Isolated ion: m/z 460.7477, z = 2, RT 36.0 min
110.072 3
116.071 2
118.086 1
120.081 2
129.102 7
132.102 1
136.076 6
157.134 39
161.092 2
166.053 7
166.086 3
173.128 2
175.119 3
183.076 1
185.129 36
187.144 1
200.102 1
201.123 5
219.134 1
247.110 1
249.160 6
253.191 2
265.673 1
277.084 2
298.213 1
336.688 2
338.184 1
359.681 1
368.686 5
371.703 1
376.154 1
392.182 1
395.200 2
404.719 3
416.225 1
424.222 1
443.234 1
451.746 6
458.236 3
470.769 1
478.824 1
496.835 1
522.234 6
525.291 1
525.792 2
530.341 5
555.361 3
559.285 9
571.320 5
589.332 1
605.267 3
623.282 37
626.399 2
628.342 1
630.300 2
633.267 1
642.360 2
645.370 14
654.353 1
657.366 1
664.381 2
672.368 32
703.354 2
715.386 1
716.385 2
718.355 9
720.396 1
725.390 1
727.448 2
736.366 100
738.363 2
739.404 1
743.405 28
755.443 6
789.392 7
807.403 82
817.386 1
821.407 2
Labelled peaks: {"166.053": "y1 +M[+15.9949]", "522.234": "y4 +RAE", "623.282": "y5 +T", "736.366": "y6 +L", "368.686": "y6++", "807.403": "y7 +A", "185.129": "b2 +IA", "298.213": "b3 +L", "555.361": "b5 +TR", "626.399": "b6 +A", "755.443": "b7 +E", "277.084": "y2-H2O", "458.236": "y4-CH4SO", "559.285": "y5-CH4SO", "605.267": "y5-H2O", "672.368": "y6-CH4SO", "718.355": "y6-H2O", "336.688": "y6-CH4SO++", "359.681": "y6-H2O++", "743.405": "y7-CH4SO", "789.392": "y7-H2O", "395.200": "y7-H2O++", "157.134": "a2", "727.448": "a7", "451.746": "precursor-H2O++"}
Likeliest peptide: IALTRAEM[+15.9949]
Conf.: confident, 99%
PTMs: oxidation on M8; Chemical formula: C38H69N11O13S; Precursor error: +1.2 ppm; Intensity explained: 78%; Cleavages seen: 7 of 7; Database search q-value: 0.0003; Protein: Zinc finger protein Aiolos (IKZF3, Q9UKT9); Protein positions: 344-351; Observed mass: 919.481 Da; Order not fixed by the main ion series: none

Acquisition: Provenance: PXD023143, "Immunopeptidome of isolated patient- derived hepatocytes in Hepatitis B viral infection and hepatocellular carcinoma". Sample organism: Homo sapiens. The study maps HLA class I peptides presented by primary hepatocytes isolated from liver tissue of patients with HBV infection and/or hepatocellular carcinoma, to find HBV-derived and tumour-associated antigen peptides for immunotherapy. Hepatocytes from tumour-free and tumour tissues were isolated without perfusion, HLA-I complexes were immunoprecipitated, and the eluted peptides were identified by LC-MS/MS. Sample details: extract: HLA-I bound peptides (immunoprecipitation). Protease digestion: not performed. Spectra were recorded on Orbitrap Fusion Lumos using HCD fragmentation.